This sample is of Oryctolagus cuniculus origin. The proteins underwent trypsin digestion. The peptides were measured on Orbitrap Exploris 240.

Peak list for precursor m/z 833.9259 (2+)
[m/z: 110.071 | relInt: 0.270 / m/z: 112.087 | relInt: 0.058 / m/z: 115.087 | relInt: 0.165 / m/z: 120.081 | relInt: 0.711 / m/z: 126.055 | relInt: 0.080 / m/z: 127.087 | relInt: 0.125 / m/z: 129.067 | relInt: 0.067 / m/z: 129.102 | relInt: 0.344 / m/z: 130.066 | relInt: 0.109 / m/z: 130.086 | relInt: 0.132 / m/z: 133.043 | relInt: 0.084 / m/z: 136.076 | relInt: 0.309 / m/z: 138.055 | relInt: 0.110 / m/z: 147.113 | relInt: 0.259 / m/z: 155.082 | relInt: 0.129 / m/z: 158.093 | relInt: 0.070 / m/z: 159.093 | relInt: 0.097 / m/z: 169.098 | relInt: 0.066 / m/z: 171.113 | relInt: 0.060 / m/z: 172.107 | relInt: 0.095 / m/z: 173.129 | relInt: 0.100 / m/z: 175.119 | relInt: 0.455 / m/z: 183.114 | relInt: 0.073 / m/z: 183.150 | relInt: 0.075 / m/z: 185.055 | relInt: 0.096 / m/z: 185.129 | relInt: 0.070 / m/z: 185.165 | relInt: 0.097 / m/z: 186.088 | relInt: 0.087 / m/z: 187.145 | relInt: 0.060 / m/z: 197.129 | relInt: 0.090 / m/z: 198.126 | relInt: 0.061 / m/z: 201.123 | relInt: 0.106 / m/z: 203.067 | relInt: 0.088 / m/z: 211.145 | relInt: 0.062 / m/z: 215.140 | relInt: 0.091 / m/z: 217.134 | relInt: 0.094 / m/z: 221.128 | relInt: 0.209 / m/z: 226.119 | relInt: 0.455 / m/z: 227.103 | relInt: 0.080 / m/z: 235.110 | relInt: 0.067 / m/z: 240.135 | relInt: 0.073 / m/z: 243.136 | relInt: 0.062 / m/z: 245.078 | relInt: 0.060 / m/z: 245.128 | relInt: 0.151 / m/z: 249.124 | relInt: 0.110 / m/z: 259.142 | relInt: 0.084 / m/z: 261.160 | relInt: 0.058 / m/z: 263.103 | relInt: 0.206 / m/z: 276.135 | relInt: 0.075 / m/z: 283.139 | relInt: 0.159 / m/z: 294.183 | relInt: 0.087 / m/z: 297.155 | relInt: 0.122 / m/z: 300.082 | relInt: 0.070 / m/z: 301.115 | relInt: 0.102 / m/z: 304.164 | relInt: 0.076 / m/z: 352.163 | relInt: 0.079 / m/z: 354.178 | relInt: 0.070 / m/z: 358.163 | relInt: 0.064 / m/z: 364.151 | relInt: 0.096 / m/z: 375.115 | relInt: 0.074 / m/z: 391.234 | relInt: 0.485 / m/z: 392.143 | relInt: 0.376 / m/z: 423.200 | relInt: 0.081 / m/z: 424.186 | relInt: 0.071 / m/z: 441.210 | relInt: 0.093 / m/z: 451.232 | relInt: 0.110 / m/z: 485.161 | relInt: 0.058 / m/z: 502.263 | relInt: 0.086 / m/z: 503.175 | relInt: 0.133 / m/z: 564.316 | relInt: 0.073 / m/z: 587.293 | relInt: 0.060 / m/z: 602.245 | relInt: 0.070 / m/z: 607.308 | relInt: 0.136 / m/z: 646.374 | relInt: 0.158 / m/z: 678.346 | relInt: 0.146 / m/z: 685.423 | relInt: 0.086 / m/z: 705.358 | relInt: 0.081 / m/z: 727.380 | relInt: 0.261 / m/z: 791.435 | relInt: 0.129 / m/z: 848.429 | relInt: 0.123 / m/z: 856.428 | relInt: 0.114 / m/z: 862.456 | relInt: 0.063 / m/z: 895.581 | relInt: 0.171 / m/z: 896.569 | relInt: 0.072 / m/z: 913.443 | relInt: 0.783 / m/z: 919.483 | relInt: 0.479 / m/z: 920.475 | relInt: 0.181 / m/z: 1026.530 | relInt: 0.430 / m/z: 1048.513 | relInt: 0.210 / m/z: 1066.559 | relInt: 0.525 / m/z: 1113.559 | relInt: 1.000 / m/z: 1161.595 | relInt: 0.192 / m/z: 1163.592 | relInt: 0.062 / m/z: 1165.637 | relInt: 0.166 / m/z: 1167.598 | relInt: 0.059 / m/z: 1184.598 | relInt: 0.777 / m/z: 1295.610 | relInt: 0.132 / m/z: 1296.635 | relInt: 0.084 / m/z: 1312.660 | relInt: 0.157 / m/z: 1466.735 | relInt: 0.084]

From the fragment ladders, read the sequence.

The precursor sits at m/z 833.9259 with charge 2+, so the neutral mass is 1665.837 Da.

y ions in order from the C-terminus, measured from water plus a proton (19.018):
y1 175.119: +156.101 = R
y2 304.164: +129.045 = E
y3 451.232: +147.068 = F
y4 564.316: +113.084 = L/I
y5 727.380: +163.064 = Y
y6 856.428: +129.048 = E
y7 913.443: +57.015 = G
y8 1026.530: +113.087 = L/I
y9 1113.559: +87.029 = S
y10 1184.598: +71.039 = A
y11 1312.660: +128.062 = Q
y13 1466.735: +154.075 = a mass that would fit G + P
The gap from the last y ion to the whole peptide (MH+) is 200.11, which corresponds to a mass that would fit L/I + S, or T + V

From these steps alone: [200.11 Da][154.075 Da]QASLGEYLFER. Read L as L or I.

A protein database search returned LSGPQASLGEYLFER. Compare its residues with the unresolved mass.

- LS: calculated 200.116, observed 200.11
- GP: calculated 154.074, observed 154.075
Peptide mass: 1665.836 Da (calculated).

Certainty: 99%
Ions assigned:
112.087  Imm-R-NH3
120.081  Imm-F
136.076  Imm-Y
158.093  y1-NH3
173.129  a2
175.119  y1
183.114  b2-H2O
201.123  b2
240.135  b3-H2O
283.139  int GPQ
297.155  int PQA
304.164  y2
354.178  int GPQA
451.232  y3
564.316  y4
705.358  y12²⁺
727.380  y5
856.428  y6
913.443  y7
1026.530  y8
1113.559  y9
1184.598  y10
1312.660  y11
1466.735  y13